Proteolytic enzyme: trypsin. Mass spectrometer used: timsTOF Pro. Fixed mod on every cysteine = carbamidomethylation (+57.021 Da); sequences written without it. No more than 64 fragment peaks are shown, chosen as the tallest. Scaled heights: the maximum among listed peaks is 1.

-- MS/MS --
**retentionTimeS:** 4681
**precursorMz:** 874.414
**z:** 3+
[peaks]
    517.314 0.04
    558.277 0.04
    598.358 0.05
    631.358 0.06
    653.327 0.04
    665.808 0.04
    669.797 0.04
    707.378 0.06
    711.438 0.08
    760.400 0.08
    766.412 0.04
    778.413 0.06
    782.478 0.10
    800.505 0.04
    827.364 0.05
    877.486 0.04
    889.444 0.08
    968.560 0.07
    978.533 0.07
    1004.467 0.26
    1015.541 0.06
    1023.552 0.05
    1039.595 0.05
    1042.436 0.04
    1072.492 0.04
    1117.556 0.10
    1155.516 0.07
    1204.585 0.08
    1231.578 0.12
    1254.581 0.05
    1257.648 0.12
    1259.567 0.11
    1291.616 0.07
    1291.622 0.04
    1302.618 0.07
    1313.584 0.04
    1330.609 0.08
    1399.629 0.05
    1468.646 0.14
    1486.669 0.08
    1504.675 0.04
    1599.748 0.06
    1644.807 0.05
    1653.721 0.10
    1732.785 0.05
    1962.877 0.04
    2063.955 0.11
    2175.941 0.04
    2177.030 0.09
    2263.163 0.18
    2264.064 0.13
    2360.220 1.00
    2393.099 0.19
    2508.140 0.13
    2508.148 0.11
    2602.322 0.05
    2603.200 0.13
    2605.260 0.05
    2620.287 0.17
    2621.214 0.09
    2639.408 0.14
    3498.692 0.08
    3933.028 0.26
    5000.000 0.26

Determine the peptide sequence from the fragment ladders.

The precursor sits at m/z 874.414 with charge 3+, so the neutral mass is 2620.220 Da.

Stepping through the y ions from the C-terminus, beginning from water plus a proton (19.018):
y ion 517.314: +498.296 = a gap, not read here
y ion 631.358: +114.044 = N
y ion 760.400: +129.042 = E
y ion 889.444: +129.044 = E
y ion 1004.467: +115.023 = D
y ion 1117.556: +113.089 = L/I
y ion 1204.585: +87.029 = S
y ion 1291.616: +87.031 = S
y ion 2063.955: +772.339 = a gap, not read here
y ion 2177.030: +113.075 = L/I
y ion 2264.064: +87.034 = S
y ion 2393.099: +129.035 = E
y ion 2508.140: +115.041 = D
MH+ minus the last y ion: 113.09 = L/I

b series, N-terminal residue first, counted from a proton (1.007):
b ion 558.277: +557.270 = a gap, not read here
b ion 1259.567: +701.290 = a gap, not read here
b ion 1330.609: +71.042 = A
b ion 1504.675: +174.066 = possibly S + S
b ion 1732.785: +228.110 = possibly D + L/I, or E + V, or M + P
b ion 2175.941: +443.156 = a gap, not read here
MH+ - H2O - last b ion: 427.28 = a gap, not read here

Joining the ladders at b 2175.941 and y 517.314: 71.02 = A

That gives LDESL(701.290 Da)ASSLDEENA(427.28 Da); these steps do not settle the rest. L is written for L/I.

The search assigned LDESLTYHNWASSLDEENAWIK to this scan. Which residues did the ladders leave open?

TYHNW accounts for the 701.290 gap (calc. 701.292).
WIK accounts for the 427.28 gap (calc. 427.258).
Calculated mass 2620.208 Da; observed 2620.220 Da.

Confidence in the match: 0.99
Fragment ions:
| m/z | ion |
|---|---|
| 517.314 | y4 |
| 631.358 | y5 |
| 760.400 | y6 |
| 889.444 | y7 |
| 1004.467 | y8 |
| 1117.556 | y9 |
| 1204.585 | y10 |
| 1291.616 | y11 |
| 2063.955 | y17 |
| 2177.030 | y18 |
| 2264.064 | y19 |
| 2393.099 | y20 |
| 2508.140 | y21 |
| 1254.581 | y21^2 |
| 558.277 | b5 |
| 1259.567 | b10 |
| 1330.609 | b11 |
| 665.808 | b11^2 |
| 1504.675 | b13 |
| 1732.785 | b15 |
| 2175.941 | b19 |
| 1313.584 | b11-17 |
| 1399.629 | b12-18 |
| 1486.669 | b13-18 |
| 1599.748 | b14-18 |
| 1231.578 | a10 |
| 1302.618 | a11 |
| 2621.214 | prec |